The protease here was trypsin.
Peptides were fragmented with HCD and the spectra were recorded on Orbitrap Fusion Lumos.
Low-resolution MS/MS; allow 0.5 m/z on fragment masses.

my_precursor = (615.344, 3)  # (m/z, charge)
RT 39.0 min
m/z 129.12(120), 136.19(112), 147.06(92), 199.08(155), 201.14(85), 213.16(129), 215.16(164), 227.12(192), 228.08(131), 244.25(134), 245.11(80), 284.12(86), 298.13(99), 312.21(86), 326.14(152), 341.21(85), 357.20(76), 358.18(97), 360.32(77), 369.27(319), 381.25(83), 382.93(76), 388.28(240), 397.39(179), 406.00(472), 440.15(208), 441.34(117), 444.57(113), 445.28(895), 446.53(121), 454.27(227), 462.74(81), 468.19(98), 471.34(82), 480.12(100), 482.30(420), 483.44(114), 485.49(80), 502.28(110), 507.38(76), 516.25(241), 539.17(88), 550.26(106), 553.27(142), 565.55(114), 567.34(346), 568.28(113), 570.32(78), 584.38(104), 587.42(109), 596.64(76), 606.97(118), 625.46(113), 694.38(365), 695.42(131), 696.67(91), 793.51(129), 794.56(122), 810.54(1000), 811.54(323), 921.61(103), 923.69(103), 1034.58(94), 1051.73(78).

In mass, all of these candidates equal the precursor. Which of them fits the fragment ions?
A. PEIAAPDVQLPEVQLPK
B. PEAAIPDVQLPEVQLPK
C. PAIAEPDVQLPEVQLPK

PEAAIPDVQLPEVQLPK (B). Matches (b and y ions) = 16 for A, 18 for B and 15 for C.

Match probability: 99%
Marked peaks:
* 129.12 = y1-18
* 147.06 = y1
* 199.08 = a2
* 227.12 = b2
* 244.25 = y2
* 298.13 = b3
* 341.21 = a4
* 369.27 = b4
* 388.28 = b8-18^2+
* 397.39 = b8^2+
* 406.00 = y7^2+
* 482.30 = b5
* 483.44 = b5 iso1
* 485.49 = y4
* 584.38 = y5
* 694.38 = b7
* 793.51 = b8
* 810.54 = y7
* 811.54 = y7 iso1
* 921.61 = b9
* 923.69 = y8
* 1034.58 = b10
* 1051.73 = y9